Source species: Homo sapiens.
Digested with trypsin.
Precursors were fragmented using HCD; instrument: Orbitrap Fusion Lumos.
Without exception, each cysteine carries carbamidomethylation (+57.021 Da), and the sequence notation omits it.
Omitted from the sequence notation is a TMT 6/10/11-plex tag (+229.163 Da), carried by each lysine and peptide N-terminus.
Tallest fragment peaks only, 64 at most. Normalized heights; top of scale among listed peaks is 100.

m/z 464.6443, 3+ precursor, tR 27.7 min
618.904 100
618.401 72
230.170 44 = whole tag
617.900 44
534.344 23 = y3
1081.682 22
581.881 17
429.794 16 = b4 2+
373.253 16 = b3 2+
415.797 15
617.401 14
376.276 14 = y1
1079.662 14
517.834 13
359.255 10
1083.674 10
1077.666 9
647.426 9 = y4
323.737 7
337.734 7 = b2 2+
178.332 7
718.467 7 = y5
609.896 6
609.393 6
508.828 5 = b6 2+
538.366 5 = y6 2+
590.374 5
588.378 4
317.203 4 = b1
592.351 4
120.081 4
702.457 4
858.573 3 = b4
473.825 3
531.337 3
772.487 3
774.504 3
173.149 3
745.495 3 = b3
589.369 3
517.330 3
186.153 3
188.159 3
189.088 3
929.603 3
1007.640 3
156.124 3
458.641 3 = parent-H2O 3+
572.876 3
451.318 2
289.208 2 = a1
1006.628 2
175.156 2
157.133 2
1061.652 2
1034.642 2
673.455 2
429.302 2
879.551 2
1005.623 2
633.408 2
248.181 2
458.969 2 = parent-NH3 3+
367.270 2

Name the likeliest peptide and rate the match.
SKAIASK
Conf.: secure, 99%